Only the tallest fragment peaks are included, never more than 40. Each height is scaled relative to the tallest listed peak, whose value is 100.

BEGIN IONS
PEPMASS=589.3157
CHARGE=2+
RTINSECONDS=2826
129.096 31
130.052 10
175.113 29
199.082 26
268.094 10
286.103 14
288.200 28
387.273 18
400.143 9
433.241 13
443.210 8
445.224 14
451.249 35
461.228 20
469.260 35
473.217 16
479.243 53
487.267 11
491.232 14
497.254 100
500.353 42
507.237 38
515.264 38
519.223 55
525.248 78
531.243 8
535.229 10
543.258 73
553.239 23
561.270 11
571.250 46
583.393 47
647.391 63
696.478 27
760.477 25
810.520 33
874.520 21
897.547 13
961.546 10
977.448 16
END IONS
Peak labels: y2 +LR = 288.200, y3 +V = 387.273, y4 +L = 500.353, y5 +M(+15.99) = 647.391, y6 +I = 760.477, y7 +N = 874.520, y8 +S = 961.546, b1 +(+42.01)-S = 130.052, b5 = 531.243, y5-CH4SO = 583.393, y6-CH4SO = 696.478, y7-CH4SO = 810.520, b3-H2O = 286.103, b4-H2O = 400.143
Call: (+42.01)-SSSNIM(+15.99)LVLR (confidence 0.99)
Modified residues: acetylation on the N-terminus and oxidation on M6 | Molecular formula: C49H88N14O17S | Precursor mass error: -0.3 ppm | Explained intensity: 30% | Neutral mass: 1176.617 Da | Stretches of unproven order: L9-R10

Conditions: The digestion used trypsin.